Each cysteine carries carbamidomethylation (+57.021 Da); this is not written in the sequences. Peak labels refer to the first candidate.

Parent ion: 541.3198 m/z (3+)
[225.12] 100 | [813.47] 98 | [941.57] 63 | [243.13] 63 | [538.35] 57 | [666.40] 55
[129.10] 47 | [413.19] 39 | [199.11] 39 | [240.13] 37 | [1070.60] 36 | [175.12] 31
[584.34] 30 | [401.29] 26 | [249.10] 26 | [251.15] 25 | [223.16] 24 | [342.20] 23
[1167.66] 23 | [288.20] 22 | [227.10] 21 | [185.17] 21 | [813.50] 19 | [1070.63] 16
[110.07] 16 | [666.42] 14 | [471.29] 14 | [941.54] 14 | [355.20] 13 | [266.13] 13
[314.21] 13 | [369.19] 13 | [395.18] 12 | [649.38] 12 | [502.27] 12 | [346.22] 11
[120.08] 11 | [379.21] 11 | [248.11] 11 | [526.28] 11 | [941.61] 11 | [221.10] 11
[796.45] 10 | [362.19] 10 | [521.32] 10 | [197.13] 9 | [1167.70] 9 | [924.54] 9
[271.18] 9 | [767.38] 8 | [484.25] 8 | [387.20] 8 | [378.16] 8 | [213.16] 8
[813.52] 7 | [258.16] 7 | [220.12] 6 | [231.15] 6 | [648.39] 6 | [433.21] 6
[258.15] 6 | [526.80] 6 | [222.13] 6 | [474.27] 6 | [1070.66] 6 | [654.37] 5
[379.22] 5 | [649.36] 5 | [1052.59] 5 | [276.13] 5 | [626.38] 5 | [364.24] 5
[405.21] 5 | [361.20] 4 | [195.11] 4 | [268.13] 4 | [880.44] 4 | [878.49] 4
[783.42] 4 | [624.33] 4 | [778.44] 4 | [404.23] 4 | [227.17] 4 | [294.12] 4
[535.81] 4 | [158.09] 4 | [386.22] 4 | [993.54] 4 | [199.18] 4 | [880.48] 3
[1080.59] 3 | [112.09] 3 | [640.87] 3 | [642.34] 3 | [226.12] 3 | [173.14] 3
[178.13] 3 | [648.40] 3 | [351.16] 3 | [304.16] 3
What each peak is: [(175.12, "y1 +R"), (288.20, "y2 +L"), (401.29, "y3 +I"), (538.35, "y4 +H"), (666.40, "y5 +Q"), (813.47, "y6 +F"), (941.57, "y7 +K"), (471.29, "y7(2+)"), (1070.60, "y8 +E"), (535.81, "y8(2+)"), (1167.66, "y9 +P"), (584.34, "y9(2+)"), (640.87, "y10(2+) +I"), (243.13, "b2 +[Acetyl]-SL"), (342.20, "b3 +V"), (158.09, "y1-NH3"), (271.18, "y2-NH3"), (521.32, "y4-NH3"), (649.38, "y5-NH3"), (796.45, "y6-NH3"), (924.54, "y7-NH3"), (1052.59, "y8-H2O"), (526.80, "y8-H2O(2+)"), (225.12, "b2-H2O"), (314.21, "a3"), (185.17, "internal LV-CO"), (199.11, "internal PE-CO"), (213.16, "internal LV"), (223.16, "internal HI-CO"), (227.10, "internal PE"), (227.17, "internal IL"), (240.13, "internal EK-H2O"), (251.15, "internal HI"), (258.15, "internal EK"), (266.13, "internal QH"), (276.13, "internal FQ"), (355.20, "internal PEK"), (364.24, "internal HIL"), (379.21, "internal QHI"), (404.23, "internal KFQ"), (413.19, "internal FQH"), (502.27, "internal PEKF"), (526.28, "internal FQHI"), (767.38, "internal PEKFQH"), (110.07, "imm H"), (112.09, "imm R-NH3"), (120.08, "imm F")]
Matches:
  [Acetyl]-SLVIPEKFQHILR (99%)
Modifications: acetylation on the N-terminus
Chemical formula: C76H124N20O19
Backbone bonds with an ion: 11 of 12
Measured neutral mass: 1620.938 Da

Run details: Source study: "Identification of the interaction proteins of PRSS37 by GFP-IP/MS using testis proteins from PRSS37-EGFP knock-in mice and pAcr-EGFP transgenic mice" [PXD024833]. This sample is of Mus musculus origin. Experimental condition: material: testis; genotype: pAcr-EGFP transgenic; extract: anti-GFP immunoprecipitation. The peptides come from proteins digested with trypsin. Mass spectrometer used: TripleTOF 5600.